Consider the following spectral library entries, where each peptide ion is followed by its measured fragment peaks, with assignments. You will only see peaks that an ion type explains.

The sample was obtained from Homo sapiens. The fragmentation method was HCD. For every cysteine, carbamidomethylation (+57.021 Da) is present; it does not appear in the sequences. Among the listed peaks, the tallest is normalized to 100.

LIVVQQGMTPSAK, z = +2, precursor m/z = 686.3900
129.102 13 y1-H2O
130.086 3 y1-NH3
147.113 7 y1
171.149 17 int. VV-CO
185.165 3 int. IV-CO
199.144 11 int. VV
199.180 71 a2
213.160 5 int. IV
218.150 6 y2
227.175 100 b2
228.134 12 int. VQ
238.119 3 int. PSA-H2O
256.129 3 int. PSA
257.125 3 int. QQ
305.182 3 y3
326.244 53 b3
327.203 9 int. VVQ
384.224 6 y4-H2O
397.316 5 a4
402.235 63 y4
425.313 5 b4
440.285 3 int. IVVQ
465.229 19 y9-H2O^2
474.235 5 y9^2
485.275 3 y5-H2O
503.283 23 y5
553.371 2 b5
634.324 3 y6
691.345 48 y7
801.391 6 y8-H2O
802.378 25 y8-NH3
819.402 32 y8
929.448 11 y9-H2O
930.435 34 y9-NH3
947.462 39 y9
1029.504 3 y10-NH3
1046.528 48 y10
1128.580 2 y11-NH3
1145.599 35 y11
Conf.: 0.99

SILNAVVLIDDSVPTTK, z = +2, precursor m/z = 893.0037
129.102 11 y1-H2O
147.114 4 y1
173.128 12 a2
201.124 22 b2
228.133 11 int. LN
248.161 12 y2
285.156 7 int. NAV
296.197 5 b3-H2O
299.171 9 int. LNA
428.249 9 b4
446.260 100 y4
481.281 11 b5-H2O
482.265 7 b5-NH3
499.289 26 b5
581.327 6 b6-NH3
598.354 10 b6
862.415 21 y8
975.498 35 y9
1088.589 41 y10
1187.650 50 y11
1286.727 12 y12
1287.727 19 y12 isotope
1357.751 8 y13
Conf.: 0.99

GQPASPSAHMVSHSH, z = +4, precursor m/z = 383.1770
110.071 100 immonium H
131.081 10 int. AS-CO
141.065 19 int. AS-H2O
141.102 55 int. PA-CO
156.076 68 y1
159.076 9 int. AS
169.060 76 b2-NH3
169.097 40 int. PA
185.091 10 int. SP
186.087 70 b2
225.098 27 y2-H2O
238.119 12 int. PAS-H2O
243.108 43 y2
256.128 25 int. PAS
336.907 26 y13^4
337.158 14 y13^4 isotope
363.834 22 y10^3
380.165 4 y3
417.687 14 y7^2
448.871 22 y13^3
453.206 5 y8^2
467.198 24 y4
496.720 15 y9^2
511.246 12 int. PASPSA
524.228 5 int. PSAHM
536.245 12 y10-H2O^2
545.247 57 y10^2
566.272 31 y5
579.756 12 y11-H2O^2
588.763 36 y11^2
615.274 9 y12-H2O^2
624.284 24 y12^2
679.297 11 b8-NH3
697.309 36 y6
834.364 13 y7
Conf.: 0.99

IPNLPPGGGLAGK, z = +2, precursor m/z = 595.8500
129.103 4 y1-H2O
183.150 6 a2
204.135 3 y2
211.145 8 b2
212.104 29 int. PN
275.172 2 y3
280.167 1 y7^2
297.193 3 a3
307.177 3 b3-H2O
325.188 60 b3
377.219 4 y9^2
410.277 24 a4
438.272 28 b4
535.326 1 b5
539.308 5 y12^2
559.320 5 y7
656.374 14 y8
736.405 6 y9-NH3
753.427 100 y9
866.513 8 y10
Conf.: 0.99

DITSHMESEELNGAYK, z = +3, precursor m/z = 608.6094
110.071 26 immonium H
129.102 14 y1-H2O
130.086 5 y1-NH3
136.075 10 immonium Y
147.112 9 y1
189.086 3 int. TS
197.127 2 int. IT-H2O
201.122 100 a2
215.138 2 int. IT
217.081 3 int. ES
225.097 5 int. SH
229.117 10 b2
243.108 4 int. NGA
269.104 4 int. HM
292.165 2 y2-H2O
308.134 5 int. TSH-H2O
310.174 15 y2
326.144 13 int. TSH
381.212 2 y3
438.233 9 y4
457.182 4 int. TSHM
475.165 2 int. ESEE
535.250 3 y5-NH3
536.246 2 b5-H2O
552.277 13 y5
554.260 2 b5
665.358 11 y6
685.296 3 b6
704.312 9 y12^2
789.338 2 y14-H2O^2
794.403 7 y7
798.354 8 y14^2
814.332 4 b7
883.351 3 b8-H2O
923.444 3 y8
1010.476 6 y9
1030.408 2 b9
1139.515 7 y10
1159.452 4 b10
1270.555 6 y11
Conf.: 0.99